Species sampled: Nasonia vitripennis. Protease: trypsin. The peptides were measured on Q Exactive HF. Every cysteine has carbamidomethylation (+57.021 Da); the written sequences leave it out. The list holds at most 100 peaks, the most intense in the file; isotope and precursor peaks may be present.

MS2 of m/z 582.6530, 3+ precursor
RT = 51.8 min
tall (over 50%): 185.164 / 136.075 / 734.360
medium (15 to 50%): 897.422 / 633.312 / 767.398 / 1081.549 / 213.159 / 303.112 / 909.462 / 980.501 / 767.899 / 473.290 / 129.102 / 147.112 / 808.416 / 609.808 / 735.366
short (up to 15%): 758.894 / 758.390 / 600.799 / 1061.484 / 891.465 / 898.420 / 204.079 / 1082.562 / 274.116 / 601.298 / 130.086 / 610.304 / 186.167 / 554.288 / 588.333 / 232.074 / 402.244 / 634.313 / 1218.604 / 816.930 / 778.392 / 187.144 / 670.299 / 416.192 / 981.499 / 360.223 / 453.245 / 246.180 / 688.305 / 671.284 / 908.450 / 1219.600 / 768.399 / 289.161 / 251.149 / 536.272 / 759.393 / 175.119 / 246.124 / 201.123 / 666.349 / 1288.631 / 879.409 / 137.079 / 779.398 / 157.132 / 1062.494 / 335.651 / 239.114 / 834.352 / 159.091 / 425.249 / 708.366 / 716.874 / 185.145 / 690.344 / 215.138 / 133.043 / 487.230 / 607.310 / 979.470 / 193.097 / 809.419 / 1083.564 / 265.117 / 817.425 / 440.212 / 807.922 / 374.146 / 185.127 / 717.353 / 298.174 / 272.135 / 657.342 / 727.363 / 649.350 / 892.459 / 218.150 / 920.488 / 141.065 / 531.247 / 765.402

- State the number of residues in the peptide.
  The peptide is 16 residues long.

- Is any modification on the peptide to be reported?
  The answer is no.

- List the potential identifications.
  LVTTLHTATGYDLNVK - 0.99

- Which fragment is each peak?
  129.102 (y1-H2O), 130.086 (y1-NH3), 136.075 (imm(Y)), 137.079 (imm(Y)+i), 147.112 (y1), 185.164 (a2), 186.167 (a2+i), 187.144 (int(TL-CO)), 201.123 (int(VT)), 213.159 (b2), 215.138 (int(TL)), 239.114 (int(HT)), 246.180 (y2), 251.149 (int(LH)), 360.223 (y3), 453.245 (int(TTLH)), 588.333 (y5), 600.799 (y11-H2O(2+)), 601.298 (y11-H2O(2+)+i), 609.808 (y11(2+)), 610.304 (y11(2+)+i), 657.342 (y12-H2O(2+)), 666.349 (y12(2+)), 716.874 (y13(2+)), 758.390 (y14-H2O(2+)), 758.894 (y14-H2O(2+)+i), 759.393 (y14-H2O(2+)+2i), 767.398 (y14(2+)), 767.899 (y14(2+)+i), 768.399 (y14(2+)+2i), 807.922 (y15-H2O(2+)), 808.416 (y7), 809.419 (y7+i), 816.930 (y15(2+)), 817.425 (y15(2+)+i), 909.462 (y8), 980.501 (y9), 981.499 (y9+i), 1081.549 (y10), 1218.604 (y11), 1219.600 (y11+i)
Likely interfering peptide: CAAIANSYYTCAINR (3+, m/z 583.27): 175.119 (y1), 232.074 (b2), 289.161 (y2), 303.112 (b3), 402.244 (y3), 416.192 (b4), 487.230 (b5), 633.312 (y5), 688.305 (b7), 734.360 (y6), 897.422 (y7)